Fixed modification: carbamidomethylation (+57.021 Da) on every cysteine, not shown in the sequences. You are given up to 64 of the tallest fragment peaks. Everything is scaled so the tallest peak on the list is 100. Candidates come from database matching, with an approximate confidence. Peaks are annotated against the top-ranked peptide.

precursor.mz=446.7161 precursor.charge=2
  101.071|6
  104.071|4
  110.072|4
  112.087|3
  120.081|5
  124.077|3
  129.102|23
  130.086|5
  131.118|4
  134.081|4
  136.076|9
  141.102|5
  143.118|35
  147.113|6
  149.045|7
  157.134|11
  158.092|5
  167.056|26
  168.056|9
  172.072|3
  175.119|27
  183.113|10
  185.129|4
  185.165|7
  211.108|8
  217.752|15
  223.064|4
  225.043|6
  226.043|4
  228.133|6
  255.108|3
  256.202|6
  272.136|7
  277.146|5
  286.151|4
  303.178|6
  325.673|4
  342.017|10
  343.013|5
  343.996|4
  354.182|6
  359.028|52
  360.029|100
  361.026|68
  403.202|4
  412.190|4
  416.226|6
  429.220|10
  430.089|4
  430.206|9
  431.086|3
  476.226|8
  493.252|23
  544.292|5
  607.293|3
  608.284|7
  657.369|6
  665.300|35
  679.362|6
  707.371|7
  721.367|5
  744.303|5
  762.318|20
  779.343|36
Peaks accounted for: 175.119: y1 +R, 303.178: y2 +Q, 493.252: y3 +W(+3.99), 608.284: y4 +D, 665.300: y5 +G, 779.343: y6 +N, 228.133: b2 +IN, 158.092: y1-NH3, 286.151: y2-NH3, 476.226: y3-NH3, 762.318: y6-NH3, 211.108: b2-NH3, 101.071: immonium Q, 112.087: immonium R-NH3
Top candidate: INGDW(+3.99)QR [90%]
Mods: oxidation to kynurenine on W5
Molecular formula: C37H57N13O13
Precursor mass error: -2.5 ppm
Intensity explained: 26%
Bonds covered: 6 of 6
From protein: Leucine-rich PPR motif-containing protein, mitochondrial (LRPPRC, P42704)
Protein positions: 967-973
Organism: Homo sapiens
Neutral mass: 891.418 Da
Stretches of unproven order: none

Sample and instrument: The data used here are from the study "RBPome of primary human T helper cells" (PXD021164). Species of origin: Homo sapiens. Experimental condition: material: CD4+ T helper cells (TH0 culture); treatment: UV crosslinking; extract: oligo-dT RNA interactome capture eluate, RNase treated. Cleaved with trypsin. Which instrument and fragmentation? Q Exactive HF and HCD.